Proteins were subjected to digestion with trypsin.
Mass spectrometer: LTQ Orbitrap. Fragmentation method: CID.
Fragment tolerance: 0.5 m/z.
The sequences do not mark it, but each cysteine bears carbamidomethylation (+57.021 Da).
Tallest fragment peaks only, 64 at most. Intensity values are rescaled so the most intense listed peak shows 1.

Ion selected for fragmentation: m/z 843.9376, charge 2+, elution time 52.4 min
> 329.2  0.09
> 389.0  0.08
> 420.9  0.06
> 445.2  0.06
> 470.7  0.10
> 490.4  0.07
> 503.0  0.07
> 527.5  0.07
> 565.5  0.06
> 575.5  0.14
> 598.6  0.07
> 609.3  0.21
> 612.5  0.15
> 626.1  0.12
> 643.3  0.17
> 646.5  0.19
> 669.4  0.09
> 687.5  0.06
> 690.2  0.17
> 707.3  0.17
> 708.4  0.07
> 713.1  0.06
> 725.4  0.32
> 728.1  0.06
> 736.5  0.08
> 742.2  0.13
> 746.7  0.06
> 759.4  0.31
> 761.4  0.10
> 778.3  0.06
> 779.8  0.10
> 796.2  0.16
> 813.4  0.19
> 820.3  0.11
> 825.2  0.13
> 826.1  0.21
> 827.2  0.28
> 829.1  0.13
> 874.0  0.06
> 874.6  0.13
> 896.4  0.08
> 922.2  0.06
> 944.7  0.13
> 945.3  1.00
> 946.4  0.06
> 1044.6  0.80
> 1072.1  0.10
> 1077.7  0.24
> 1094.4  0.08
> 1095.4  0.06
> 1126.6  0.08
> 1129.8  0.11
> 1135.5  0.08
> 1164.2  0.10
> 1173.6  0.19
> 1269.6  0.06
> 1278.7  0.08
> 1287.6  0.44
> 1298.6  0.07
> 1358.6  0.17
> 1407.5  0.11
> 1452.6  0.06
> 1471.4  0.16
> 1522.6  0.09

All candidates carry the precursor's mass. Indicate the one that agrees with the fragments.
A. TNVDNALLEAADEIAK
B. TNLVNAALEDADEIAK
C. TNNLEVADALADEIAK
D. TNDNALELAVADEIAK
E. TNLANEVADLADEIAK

Which one? E, TNLANEVADLADEIAK.

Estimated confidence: strong, 90%
Explained peaks: 575.5 is y5 | 646.5 is y6 | 759.4 is y7 | 874.6 is y8 | 945.3 is y9 | 1044.6 is y10 | 1173.6 is y11 | 1287.6 is y12 | 1358.6 is y13 | 736.5 is y14++ | 329.2 is b3 | 643.3 is b6 | 742.2 is b7 | 813.4 is b8 | 1269.6 is y12-H2O | 626.1 is b6-NH3 | 725.4 is b7-NH3 | 1094.4 is b11-H2O | 1452.6 is b14-NH3 | 946.4 is y9 M+1